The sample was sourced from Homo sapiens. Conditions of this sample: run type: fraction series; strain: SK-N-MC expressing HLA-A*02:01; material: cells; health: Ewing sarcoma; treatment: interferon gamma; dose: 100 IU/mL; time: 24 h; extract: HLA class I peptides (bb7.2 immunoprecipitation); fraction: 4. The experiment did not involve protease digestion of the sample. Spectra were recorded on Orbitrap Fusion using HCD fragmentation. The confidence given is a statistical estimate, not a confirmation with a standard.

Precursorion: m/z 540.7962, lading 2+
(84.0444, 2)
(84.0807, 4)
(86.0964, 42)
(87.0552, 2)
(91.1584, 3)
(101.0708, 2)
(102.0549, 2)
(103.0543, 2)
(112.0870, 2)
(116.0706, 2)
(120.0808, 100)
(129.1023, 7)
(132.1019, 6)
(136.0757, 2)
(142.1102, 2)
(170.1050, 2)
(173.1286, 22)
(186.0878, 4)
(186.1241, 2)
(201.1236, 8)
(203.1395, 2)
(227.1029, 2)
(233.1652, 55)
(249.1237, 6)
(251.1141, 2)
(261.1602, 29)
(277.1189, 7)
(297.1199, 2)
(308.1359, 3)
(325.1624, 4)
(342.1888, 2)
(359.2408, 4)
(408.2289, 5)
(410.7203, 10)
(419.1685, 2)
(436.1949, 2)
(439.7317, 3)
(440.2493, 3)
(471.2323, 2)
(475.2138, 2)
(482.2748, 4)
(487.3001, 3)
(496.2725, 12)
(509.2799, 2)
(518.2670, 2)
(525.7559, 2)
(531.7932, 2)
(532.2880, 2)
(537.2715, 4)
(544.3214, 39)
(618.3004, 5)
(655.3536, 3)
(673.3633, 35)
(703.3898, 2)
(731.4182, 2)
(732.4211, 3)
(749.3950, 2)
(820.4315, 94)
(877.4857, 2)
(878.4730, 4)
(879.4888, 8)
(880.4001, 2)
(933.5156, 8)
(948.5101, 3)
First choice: FLFEGQRIA
Posterior probability: 99%
Other contenders: none in contention
PTMs: none; Molecular formula: C51H77N13O13; Monoisotopic mass: 1079.5764 Da; Explained intensity: 80%; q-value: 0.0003; Neutral mass: 1079.578 Da; Stretches of unproven order: none
Labelled peaks:
* 120.0808 = imm. F
* 820.4315 = y7
* 233.1652 = a2
* 86.0964 = imm. L/I
* 544.3214 = y5
* 673.3633 = y6
* 261.1602 = b2
* 496.2725 = b8^2
* 410.7203 = y7^2
* 933.5156 = y8
* 277.1189 = internal FE
* 249.1237 = internal FE-CO
* 408.2289 = b3
* 186.0878 = internal GQ
* 359.2408 = y3
* 537.2715 = b4
* 439.7317 = b7^2
* 655.3536 = y6-H2O
* 487.3001 = y4
* 342.1888 = internal GQR
* 101.0708 = imm. Q
* 509.2799 = a4
* 84.0444 = imm. E-H2O
* 531.7932 = precursor-H2O^2
* 471.2323 = internal EGQR
* 112.0870 = imm. R-NH3
* 532.2880 = precursor-NH3^2
* 102.0549 = imm. E
* 203.1395 = y2